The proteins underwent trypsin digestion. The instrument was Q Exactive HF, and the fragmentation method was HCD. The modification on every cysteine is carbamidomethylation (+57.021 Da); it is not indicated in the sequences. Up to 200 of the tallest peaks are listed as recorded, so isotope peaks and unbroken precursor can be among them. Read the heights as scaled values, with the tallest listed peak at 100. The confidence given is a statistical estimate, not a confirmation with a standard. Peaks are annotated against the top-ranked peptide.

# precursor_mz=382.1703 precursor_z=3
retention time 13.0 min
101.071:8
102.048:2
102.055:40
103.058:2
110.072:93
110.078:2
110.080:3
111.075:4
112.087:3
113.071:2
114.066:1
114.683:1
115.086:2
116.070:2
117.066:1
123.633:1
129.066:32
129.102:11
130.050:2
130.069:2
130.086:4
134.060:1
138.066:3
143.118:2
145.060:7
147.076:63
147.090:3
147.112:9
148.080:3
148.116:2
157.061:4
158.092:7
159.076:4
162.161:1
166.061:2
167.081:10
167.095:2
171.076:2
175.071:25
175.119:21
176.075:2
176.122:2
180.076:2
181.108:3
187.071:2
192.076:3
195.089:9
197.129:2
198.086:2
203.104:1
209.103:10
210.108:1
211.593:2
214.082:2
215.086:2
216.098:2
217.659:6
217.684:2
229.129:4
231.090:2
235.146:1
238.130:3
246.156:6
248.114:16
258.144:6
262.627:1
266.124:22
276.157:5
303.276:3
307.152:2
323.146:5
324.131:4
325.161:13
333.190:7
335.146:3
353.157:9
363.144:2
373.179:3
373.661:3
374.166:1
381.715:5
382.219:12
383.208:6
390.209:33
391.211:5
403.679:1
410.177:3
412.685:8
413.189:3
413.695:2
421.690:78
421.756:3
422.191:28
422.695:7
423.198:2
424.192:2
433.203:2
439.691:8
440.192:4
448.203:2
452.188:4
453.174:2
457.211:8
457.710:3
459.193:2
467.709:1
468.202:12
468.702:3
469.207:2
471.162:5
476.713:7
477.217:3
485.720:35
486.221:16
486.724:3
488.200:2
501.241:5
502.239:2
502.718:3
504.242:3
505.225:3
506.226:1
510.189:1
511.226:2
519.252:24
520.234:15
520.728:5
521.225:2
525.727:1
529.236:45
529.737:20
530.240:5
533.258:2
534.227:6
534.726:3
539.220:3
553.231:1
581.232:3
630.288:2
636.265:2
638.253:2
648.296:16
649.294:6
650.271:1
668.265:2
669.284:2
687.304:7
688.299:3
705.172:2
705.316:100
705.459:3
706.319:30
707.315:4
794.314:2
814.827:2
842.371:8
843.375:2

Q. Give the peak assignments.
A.
175.119	y1 +R
246.156	y2 +A
333.190	y3 +S
167.095	y3(2+)
390.209	y4 +G
519.252	y5 +E
648.296	y6 +E
705.316	y7 +G
842.371	y8 +H
421.690	y8(2+)
457.211	y9(2+) +A
485.720	y10(2+) +G
529.236	y11(2+) +S
353.157	y11(3+)
175.071	b2 +SS
158.092	y1-NH3
229.129	y2-NH3
373.179	y4-NH3
501.241	y5-H2O
630.288	y6-H2O
687.304	y7-H2O
412.685	y8-H2O(2+)
448.203	y9-H2O(2+)
476.713	y10-H2O(2+)
520.234	y11-H2O(2+)
520.728	y11-NH3(2+)
157.061	b2-H2O
214.082	b3-H2O
211.593	b5-H2O(2+)
794.314	b9-H2O
147.076	a2
101.071	internal GA-CO
117.066	internal SG-CO
129.066	internal GA
145.060	internal SG
159.076	internal SA
181.108	internal AH-CO
187.071	internal GE
195.089	internal HG
198.086	internal SGA-H2O
209.103	internal AH
216.098	internal SGA
266.124	internal GAH
323.146	internal GAHG
324.131	internal HGE
453.174	internal HGEE
102.055	immonium E
110.072	immonium H
112.087	immonium R-NH3
103.058	immonium E M+1
111.075	immonium H M+1
130.069	internal GA M+1
148.080	a2 M+1
176.075	b2 M+1
176.122	y1 M+1
210.108	internal AH M+1
391.211	y4 M+1
413.189	y8-H2O(2+) M+1
413.695	y8-H2O(2+) M+2
422.191	y8(2+) M+1
422.695	y8(2+) M+2
423.198	y8(2+) M+3
457.710	y9(2+) M+1
477.217	y10-H2O(2+) M+1
486.221	y10(2+) M+1
486.724	y10(2+) M+2
529.737	y11(2+) M+1
530.240	y11(2+) M+2
649.294	y6 M+1
706.319	y7 M+1
843.375	y8 M+1

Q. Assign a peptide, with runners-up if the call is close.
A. SSGAHGEEGSAR
Estimated confidence: 0.99
Runners-up: none found